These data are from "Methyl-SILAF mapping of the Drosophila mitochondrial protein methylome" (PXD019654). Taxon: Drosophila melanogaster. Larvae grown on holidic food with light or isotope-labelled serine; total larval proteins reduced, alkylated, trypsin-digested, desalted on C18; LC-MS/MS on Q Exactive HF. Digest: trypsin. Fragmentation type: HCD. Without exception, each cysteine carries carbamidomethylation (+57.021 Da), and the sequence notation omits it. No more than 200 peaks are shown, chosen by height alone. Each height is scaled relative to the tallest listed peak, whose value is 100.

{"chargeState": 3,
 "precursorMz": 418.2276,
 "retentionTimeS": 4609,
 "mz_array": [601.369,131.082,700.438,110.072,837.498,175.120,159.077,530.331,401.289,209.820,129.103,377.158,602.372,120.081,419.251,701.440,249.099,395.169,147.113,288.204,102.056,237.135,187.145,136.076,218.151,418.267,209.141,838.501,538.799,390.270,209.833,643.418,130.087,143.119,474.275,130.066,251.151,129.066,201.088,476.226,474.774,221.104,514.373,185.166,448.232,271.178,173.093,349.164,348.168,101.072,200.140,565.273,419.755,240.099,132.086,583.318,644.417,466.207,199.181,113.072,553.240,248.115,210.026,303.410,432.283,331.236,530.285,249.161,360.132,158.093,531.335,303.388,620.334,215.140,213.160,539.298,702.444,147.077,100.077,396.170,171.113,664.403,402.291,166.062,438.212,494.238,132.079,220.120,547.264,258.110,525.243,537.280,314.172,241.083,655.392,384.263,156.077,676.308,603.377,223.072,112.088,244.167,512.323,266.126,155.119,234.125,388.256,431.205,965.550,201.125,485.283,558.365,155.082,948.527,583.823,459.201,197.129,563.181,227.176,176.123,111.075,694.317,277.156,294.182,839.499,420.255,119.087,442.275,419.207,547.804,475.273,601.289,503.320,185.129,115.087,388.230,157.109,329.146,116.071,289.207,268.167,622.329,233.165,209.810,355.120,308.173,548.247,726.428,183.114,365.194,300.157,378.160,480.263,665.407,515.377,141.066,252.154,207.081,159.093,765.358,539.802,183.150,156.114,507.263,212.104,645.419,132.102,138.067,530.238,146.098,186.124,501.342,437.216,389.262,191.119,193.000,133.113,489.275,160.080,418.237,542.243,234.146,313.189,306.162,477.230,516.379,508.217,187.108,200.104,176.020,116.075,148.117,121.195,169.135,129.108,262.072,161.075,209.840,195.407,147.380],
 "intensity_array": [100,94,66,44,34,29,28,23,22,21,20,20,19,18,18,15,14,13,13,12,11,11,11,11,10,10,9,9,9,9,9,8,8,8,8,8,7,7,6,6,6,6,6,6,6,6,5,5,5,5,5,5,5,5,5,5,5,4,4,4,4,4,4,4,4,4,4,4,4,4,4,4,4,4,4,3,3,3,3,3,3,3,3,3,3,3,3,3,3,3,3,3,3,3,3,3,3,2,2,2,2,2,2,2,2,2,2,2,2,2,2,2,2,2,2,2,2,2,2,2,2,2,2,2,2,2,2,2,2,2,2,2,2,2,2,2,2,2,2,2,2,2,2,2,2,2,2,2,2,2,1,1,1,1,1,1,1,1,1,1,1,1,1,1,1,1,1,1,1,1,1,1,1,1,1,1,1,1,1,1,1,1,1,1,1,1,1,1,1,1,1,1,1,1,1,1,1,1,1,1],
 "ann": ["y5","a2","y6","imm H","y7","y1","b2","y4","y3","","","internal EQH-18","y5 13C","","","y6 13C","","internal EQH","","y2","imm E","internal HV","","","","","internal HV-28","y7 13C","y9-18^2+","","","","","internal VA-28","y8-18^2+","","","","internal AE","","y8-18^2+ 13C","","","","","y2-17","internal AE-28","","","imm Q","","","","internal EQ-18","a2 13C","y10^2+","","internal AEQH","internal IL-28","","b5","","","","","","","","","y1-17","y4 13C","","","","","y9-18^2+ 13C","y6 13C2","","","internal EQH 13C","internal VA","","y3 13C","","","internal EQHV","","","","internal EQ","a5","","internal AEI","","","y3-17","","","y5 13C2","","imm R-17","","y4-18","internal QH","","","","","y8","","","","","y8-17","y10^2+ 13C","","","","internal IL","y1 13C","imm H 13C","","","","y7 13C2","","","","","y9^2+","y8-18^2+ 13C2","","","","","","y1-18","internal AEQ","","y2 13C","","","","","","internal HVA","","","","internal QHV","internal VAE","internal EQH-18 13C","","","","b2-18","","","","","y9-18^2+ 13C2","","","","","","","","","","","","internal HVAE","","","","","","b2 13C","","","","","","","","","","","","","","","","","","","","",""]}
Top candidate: SAEQHVAEILR
Match confidence: almost certain
Mods: none
Precursor mass error: +3.0 ppm
Share of listed intensity explained: 61%
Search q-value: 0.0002
From protein: Isoform B of Pyruvate dehydrogenase E1 component subunit beta, mitochondrial (Pdhb, Q7K5K3-2)
Residues: 235-245
Order not fixed by the main ion series: none